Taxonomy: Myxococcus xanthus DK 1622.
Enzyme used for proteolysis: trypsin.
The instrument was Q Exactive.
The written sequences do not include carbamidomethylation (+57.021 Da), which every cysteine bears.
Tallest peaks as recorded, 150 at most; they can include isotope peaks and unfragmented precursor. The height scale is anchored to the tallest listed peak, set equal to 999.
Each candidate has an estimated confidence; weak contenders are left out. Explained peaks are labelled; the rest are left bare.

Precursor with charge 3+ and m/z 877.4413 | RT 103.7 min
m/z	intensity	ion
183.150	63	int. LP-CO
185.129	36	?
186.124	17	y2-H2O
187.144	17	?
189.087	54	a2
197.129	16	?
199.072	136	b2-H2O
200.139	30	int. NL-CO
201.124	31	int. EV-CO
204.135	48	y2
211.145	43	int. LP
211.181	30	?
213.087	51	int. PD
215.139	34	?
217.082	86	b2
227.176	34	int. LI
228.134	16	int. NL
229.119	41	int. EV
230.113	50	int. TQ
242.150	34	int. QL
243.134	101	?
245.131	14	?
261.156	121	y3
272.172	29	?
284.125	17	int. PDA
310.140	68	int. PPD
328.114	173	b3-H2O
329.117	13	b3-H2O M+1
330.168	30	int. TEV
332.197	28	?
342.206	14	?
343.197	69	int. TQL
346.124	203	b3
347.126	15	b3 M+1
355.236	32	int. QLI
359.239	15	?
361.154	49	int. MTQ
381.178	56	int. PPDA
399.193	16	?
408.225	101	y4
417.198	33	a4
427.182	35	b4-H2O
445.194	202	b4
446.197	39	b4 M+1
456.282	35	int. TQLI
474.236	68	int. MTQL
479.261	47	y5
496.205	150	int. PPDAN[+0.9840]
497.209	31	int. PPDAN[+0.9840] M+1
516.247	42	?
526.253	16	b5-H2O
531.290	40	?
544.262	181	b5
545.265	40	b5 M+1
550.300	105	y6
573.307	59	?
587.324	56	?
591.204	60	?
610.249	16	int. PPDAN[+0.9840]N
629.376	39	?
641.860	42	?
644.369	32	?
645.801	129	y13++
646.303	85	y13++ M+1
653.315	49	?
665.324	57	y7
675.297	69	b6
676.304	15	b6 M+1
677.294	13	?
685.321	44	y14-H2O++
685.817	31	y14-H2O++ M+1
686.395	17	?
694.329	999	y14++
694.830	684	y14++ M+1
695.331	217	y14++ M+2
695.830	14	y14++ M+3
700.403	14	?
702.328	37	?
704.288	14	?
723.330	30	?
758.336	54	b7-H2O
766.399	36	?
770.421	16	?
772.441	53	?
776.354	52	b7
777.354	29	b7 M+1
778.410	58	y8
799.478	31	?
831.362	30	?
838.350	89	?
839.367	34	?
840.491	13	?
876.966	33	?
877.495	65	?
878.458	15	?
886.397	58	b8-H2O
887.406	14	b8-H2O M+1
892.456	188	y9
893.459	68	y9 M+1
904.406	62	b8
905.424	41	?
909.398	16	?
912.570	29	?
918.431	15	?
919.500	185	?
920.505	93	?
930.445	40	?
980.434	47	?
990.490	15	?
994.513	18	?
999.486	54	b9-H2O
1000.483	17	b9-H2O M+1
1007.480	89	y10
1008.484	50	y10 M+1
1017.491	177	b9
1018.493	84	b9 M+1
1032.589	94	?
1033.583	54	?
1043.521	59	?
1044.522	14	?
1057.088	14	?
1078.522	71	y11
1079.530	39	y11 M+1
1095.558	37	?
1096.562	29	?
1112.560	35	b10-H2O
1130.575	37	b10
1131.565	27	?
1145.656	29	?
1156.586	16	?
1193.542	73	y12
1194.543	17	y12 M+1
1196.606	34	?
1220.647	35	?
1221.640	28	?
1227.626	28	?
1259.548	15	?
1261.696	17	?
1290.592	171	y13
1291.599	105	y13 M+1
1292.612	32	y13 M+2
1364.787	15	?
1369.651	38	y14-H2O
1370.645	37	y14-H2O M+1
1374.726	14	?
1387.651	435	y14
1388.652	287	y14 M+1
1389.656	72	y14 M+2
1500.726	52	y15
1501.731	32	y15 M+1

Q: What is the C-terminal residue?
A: Residue: lysine (K).

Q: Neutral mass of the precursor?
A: 2629.302 Da [(m/z − 1.00728) × 3].

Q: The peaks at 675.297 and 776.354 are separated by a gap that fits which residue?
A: The step is 101.057; threonine (T) has residue mass 101.048 and matches it.

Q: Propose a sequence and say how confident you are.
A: DTEVVMTQLILPPDAN[+0.9840]NLDAAFGGK
Confidence in the match: 98%
Could also be: none

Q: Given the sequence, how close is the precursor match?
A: Error +2.9 ppm vs. calculated m/z 877.4388.

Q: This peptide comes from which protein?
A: Thioesterase domain protein (MXAN_2590, Q1D964), residues 11 to 35.

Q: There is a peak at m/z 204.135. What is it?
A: The peak at m/z 204.135 is y2: the last 2 residues (GK), charge 1+.